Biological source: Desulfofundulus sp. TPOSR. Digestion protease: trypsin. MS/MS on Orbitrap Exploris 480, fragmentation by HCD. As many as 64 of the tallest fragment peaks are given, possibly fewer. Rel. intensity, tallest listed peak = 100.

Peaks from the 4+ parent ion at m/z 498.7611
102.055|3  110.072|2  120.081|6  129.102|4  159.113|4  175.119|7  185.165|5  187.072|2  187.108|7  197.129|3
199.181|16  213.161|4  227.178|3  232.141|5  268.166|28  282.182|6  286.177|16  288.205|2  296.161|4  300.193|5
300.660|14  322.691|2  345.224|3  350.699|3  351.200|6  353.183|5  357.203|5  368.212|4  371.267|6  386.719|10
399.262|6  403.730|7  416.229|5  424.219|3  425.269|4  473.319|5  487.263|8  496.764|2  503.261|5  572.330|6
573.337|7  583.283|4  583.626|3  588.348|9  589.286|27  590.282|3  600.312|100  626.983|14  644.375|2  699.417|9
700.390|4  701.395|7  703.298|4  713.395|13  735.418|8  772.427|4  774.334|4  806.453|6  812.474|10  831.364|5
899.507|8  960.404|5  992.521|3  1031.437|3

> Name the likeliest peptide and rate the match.
LLGSTRDDAAGEAFDKVAR (99%)

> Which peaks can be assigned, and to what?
[(175.119, "y1"), (345.224, "y3"), (473.319, "y4"), (588.348, "y5"), (735.418, "y6"), (368.212, "y6++"), (806.453, "y7"), (403.730, "y7++"), (992.521, "y9"), (496.764, "y9++"), (589.286, "y17+++"), (626.983, "y18+++"), (227.178, "b2"), (199.181, "a2"), (102.055, "imm E"), (120.081, "imm F")]

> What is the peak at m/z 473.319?
The ion observed at m/z 473.319 is y4. It represents the last 4 residues (KVAR), charge 1+.